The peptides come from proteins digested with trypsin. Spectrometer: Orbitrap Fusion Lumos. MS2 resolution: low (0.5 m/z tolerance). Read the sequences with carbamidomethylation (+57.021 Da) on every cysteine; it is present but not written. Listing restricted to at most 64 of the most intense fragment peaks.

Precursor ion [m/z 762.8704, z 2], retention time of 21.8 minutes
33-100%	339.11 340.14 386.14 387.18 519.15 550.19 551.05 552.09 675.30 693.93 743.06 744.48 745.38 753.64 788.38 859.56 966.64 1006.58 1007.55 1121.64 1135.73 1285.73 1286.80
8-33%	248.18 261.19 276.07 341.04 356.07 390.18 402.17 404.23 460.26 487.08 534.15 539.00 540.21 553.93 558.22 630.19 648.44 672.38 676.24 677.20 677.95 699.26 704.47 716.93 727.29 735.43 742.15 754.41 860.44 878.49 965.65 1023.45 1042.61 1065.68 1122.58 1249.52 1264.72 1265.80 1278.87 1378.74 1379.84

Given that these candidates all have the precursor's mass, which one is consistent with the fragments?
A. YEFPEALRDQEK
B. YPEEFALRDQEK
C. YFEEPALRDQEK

B
Matched fragment ions of the b and y series: 10 for A, 14 for B and 10 for C.

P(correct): 0.99
Assignments:
| m/z | ion |
|---|---|
| 1121.64 | b9 |
| 753.64 | parent-H2O++ |
| 1006.58 | y8 |
| 859.56 | y7 |
| 788.38 | y6 |
| 675.30 | y5 |
| 1135.73 | y9 |
| 519.15 | y4 or b4 |
| 1007.55 | y8 isotope |
| 648.44 | b5-H2O |
| 1122.58 | b9 isotope |
| 1378.74 | b11 |
| 390.18 | b3 |
| 404.23 | y3 |
| 860.44 | y7 isotope |
| 1379.84 | b11 isotope |
| 276.07 | y2 |
| 1264.72 | y10 |
| 261.19 | b2 |
| 1249.52 | b10 |
| 676.24 | y5 isotope |